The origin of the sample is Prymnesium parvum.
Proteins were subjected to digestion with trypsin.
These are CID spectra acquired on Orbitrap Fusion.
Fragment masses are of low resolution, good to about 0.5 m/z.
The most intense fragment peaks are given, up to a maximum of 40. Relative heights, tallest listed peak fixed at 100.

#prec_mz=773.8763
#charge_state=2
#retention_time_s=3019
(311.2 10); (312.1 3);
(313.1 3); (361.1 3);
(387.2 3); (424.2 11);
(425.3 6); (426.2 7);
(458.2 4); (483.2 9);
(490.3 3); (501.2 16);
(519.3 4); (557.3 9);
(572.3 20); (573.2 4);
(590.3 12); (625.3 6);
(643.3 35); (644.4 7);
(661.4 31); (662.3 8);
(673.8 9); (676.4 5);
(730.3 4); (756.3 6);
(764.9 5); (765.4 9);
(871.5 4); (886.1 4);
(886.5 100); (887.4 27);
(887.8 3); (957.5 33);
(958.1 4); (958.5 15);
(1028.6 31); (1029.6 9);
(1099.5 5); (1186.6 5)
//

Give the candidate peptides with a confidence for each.
- SIC(+57.02)SAAAPLDANTQK (0.99)

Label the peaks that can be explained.
b3 = 361.1; y4 = 490.3; b5-H2O = 501.2; b5 = 519.3; b6-H2O = 572.3; b6-H2O+i = 573.2; b6 = 590.3; b7-H2O = 643.3; b7-H2O+i = 644.4; b7 = 661.4; b7+i = 662.3; y13^2 = 673.8; y6 = 676.4; precursor-H2O^2 = 764.9; b9 = 871.5; y8 = 886.5; y8+i = 887.4; y9 = 957.5; y10 = 1028.6; y10+i = 1029.6; y11 = 1099.5; y12 = 1186.6

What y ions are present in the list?
y4, y6, y8, y9, y10, y11, y12 and y13.

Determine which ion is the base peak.
The ion y8 gives the peak at m/z 886.5; it corresponds to the last 8 residues (PLDANTQK), charge 1+.

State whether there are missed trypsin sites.
Count: 0.